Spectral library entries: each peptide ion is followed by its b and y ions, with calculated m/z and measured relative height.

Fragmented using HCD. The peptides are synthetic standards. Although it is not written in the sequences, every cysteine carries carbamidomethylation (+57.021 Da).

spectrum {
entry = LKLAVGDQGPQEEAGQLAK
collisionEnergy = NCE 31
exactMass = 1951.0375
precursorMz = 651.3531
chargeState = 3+
mass/charge, RelativeIntensity, assignment
147.113, 59.9, y1
218.150, 34.4, y2
242.186, 26.5, b2
331.234, 24.8, y3
355.270, 13.6, b3
426.307, 16.0, b4
516.314, 48.6, y5
525.376, 44.3, b5
535.777, 100.0, y10^2
554.311, 15.8, b11^2
564.288, 19.3, y11^2
587.351, 63.6, y6
716.394, 77.8, y7
747.383, 17.9, b15^2
825.483, 17.9, b8
845.436, 92.5, y8
882.504, 33.7, b9
973.495, 29.7, y9
1070.548, 37.3, y10
1127.569, 26.3, y11
}

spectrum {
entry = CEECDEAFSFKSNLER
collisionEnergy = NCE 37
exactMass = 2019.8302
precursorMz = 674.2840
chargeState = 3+
mass/charge, RelativeIntensity, assignment
175.119, 47.3, y1
290.081, 29.5, b2
304.162, 6.8, y2
373.711, 8.9, y6^2
490.762, 8.7, y8^2
531.289, 8.7, y4
564.296, 14.1, y9^2
618.321, 100.0, y5
746.416, 48.2, y6
893.484, 37.7, y7
980.516, 77.1, y8
1127.584, 43.3, y9
1198.621, 21.7, y10
1442.691, 9.2, y12
}

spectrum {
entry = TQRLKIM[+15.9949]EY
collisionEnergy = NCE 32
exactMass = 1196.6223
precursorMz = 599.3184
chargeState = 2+
mass/charge, RelativeIntensity, assignment
182.081, 35.3, y1
230.114, 13.9, b2
311.124, 12.2, y2
314.200, 4.3, b5^2
370.742, 12.9, b6^2
386.215, 34.7, b3
444.260, 25.0, b7^2
458.159, 35.0, y3
499.299, 23.6, b4
508.781, 46.0, b8^2
548.795, 6.8, y8^2
571.243, 9.1, y4
627.394, 100.0, b5
699.338, 6.3, y5
740.478, 78.6, b6
887.513, 26.0, b7
968.523, 9.9, y7
}

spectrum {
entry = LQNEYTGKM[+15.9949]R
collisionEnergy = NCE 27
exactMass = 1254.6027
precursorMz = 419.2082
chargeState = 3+
mass/charge, RelativeIntensity, assignment
175.119, 15.1, y1
242.150, 18.3, b2
386.195, 9.6, y6^2
450.716, 16.1, y7^2
507.271, 13.3, y4
507.737, 100.0, y8^2
571.767, 57.9, y9^2
608.318, 10.4, y5
771.382, 25.9, y6
}

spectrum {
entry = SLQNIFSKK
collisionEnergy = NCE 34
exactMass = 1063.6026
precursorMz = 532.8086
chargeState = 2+
mass/charge, RelativeIntensity, assignment
147.113, 41.6, y1
201.123, 54.4, b2
275.208, 25.5, y2
311.700, 1.4, y5^2
329.182, 15.0, b3
362.240, 51.0, y3
432.751, 22.3, y7^2
443.225, 18.4, b4
489.293, 20.5, y8^2
509.308, 80.5, y4
556.309, 7.2, b5
622.392, 35.7, y5
736.435, 94.0, y6
864.494, 100.0, y7
}

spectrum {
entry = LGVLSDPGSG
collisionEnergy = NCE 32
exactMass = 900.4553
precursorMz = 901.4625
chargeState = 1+
mass/charge, RelativeIntensity, assignment
163.071, 2.7, y2
171.113, 6.4, b2
220.093, 3.8, y3
270.181, 64.0, b3
317.146, 100.0, y4
383.265, 10.0, b4
432.173, 17.5, y5
470.297, 3.4, b5
519.205, 2.4, y6
585.324, 14.7, b6
632.289, 2.3, y7
682.377, 0.4, b7
731.357, 0.5, y8
739.398, 2.6, b8
826.430, 2.6, b9
}

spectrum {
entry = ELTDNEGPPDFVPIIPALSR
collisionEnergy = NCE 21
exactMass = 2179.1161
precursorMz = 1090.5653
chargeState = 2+
mass/charge, RelativeIntensity, assignment
175.119, 3.2, y1
262.151, 6.5, y2
375.235, 3.2, y3
446.272, 2.0, y4
459.209, 1.0, b4
543.325, 100.0, y5
573.251, 3.5, b5
656.409, 15.0, y6
702.294, 13.2, b6
711.411, 28.9, y13^2
739.922, 4.1, y14^2
759.316, 9.9, b7
856.368, 1.7, b8
861.465, 4.9, y16^2
866.546, 99.2, y8
918.978, 2.0, y17^2
965.614, 12.7, y9
969.502, 7.4, y18^2
1068.448, 3.8, b10
1112.683, 5.9, y10
1215.516, 6.0, b11
1314.585, 46.8, b12
1324.762, 4.6, y12
1411.638, 1.3, b13
1421.815, 19.6, y13
1478.837, 20.2, y14
1524.722, 5.2, b14
1607.879, 2.1, y15
1637.806, 24.3, b15
}